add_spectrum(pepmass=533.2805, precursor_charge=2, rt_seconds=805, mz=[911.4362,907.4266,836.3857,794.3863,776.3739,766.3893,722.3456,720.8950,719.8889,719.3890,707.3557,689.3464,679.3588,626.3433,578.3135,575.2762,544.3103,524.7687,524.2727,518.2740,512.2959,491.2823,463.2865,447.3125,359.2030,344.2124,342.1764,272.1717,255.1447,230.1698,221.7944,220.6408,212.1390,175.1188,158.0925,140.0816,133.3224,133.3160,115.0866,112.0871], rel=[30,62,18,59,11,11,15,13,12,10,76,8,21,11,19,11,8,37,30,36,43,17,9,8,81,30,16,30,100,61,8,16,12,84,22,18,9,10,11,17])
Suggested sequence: (tmt)-NFSESPR
Confidence: secure
Not ruled out: nothing close
Modified residues: a TMT 6/10/11-plex tag on the N-terminus; Formula: C43[13C]4H73N12[15N]O15; Bond coverage: 6 of 6; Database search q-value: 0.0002; Precursor neutral mass: 1064.546 Da; Order not shown by the fragments: none
Assignments:
- imm(R-NH3), 112.09
- y1-NH3, 158.09
- y1, 175.12
- cleaved tag, 230.17
- y2-NH3, 255.14
- y2, 272.17
- y3-NH3, 342.18
- b1, 344.21
- y3, 359.20
- a2, 463.29
- b2, 491.28
- precursor-H2O++, 524.27
- precursor-NH3++, 524.77
- y5, 575.28
- b3, 578.31
- a4, 679.36
- b4-H2O, 689.35
- b4, 707.36
- y6, 722.35
- a5, 766.39
- b5-H2O, 776.37
- b5, 794.39

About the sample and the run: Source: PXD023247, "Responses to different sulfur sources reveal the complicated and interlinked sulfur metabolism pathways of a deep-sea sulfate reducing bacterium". The biological source of the sample is Oceanidesulfovibrio marinus. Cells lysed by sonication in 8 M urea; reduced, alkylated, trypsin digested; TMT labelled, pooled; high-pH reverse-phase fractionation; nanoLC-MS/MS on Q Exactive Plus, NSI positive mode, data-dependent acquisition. The sample: run type: fraction series; strain: CS1; material: cells. Proteins were cut into peptides with trypsin. How were the spectra acquired? On Q Exactive Plus, using HCD.